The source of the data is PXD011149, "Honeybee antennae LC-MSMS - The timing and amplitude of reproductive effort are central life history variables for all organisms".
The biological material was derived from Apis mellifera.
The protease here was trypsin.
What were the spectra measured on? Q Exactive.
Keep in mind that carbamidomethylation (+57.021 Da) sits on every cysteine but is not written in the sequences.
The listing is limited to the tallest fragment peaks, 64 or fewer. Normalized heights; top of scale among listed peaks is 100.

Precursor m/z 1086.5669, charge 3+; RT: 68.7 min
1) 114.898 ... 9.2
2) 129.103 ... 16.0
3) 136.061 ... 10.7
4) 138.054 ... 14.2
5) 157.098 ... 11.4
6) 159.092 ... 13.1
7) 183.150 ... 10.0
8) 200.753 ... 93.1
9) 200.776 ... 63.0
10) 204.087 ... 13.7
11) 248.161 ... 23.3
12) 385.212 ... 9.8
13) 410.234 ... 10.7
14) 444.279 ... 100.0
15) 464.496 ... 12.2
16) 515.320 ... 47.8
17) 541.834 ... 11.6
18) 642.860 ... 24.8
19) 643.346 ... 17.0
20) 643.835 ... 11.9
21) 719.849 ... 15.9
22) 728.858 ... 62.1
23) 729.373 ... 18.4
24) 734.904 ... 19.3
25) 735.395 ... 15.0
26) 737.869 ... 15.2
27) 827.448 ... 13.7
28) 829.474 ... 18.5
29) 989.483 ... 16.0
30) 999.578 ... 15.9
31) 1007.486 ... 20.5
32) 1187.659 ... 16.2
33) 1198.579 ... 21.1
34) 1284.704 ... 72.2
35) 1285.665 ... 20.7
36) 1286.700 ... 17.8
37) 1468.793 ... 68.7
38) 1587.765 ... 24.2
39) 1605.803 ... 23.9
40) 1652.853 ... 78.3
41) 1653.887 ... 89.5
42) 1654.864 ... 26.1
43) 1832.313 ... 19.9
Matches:
* GGGTWKPHVSPISSTLPSPSPTSGLSNIAPVTK	high, 90%
PTMs: none
Formula: C145H233N39O46
Cleavages seen: 10 of 32
Neutral mass: 3256.679 Da
Residues the ladder does not order: G1-S10, P11-L16, P17-S18, P19-S20, T22-S23, G24-L25, S26-I28, P30-V31, T32-K33
Peak labels: 248.16 is y2, 444.28 is y4, 515.32 is y5, 829.47 is y8, 999.58 is y10, 1187.66 is y12, 1284.70 is y13, 642.86 is y13 2+, 1468.79 is y15, 734.90 is y15 2+, 1652.85 is y17, 1007.49 is b10, 129.10 is y1-H2O, 989.48 is b10-H2O, 643.84 is b13-H2O 2+, 737.87 is b15-H2O 2+, 159.09 is immonium W